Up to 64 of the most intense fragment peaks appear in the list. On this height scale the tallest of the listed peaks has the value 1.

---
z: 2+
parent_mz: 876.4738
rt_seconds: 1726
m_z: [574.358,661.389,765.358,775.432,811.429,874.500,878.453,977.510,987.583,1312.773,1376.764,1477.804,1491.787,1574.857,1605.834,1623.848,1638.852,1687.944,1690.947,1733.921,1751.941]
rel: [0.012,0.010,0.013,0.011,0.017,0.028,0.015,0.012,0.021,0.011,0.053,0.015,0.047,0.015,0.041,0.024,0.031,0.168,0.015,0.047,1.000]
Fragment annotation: 574.358 (y5), 661.389 (y6), 775.432 (y7), 874.500 (y8), 987.583 (y9), 1376.764 (y13), 1491.787 (y14), 1638.852 (y15), 765.358 (b7), 878.453 (b8), 977.510 (b9), 1605.834 (b15), 1574.857 (y15-64), 1751.941 (precursor)
Sequences that fit:
1) IFDM(ox)GGKLVNSGKLEK (0.99)
Mods: oxidation on M4; Calculated monoisotopic mass: 1750.9288 Da; Share of listed intensity explained: 81%; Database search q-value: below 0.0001; Precursor neutral mass: 1750.933 Da; Order taken from the database: M4-K7, G12-E15

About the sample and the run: Sample from Chryseobacterium nematophagum. The sample: material: culture supernatant (secreted proteins); genotype: wild type; time: overnight culture; extract: TCA precipitation. Cleavage enzyme: trypsin. Spectra were acquired on timsTOF HT.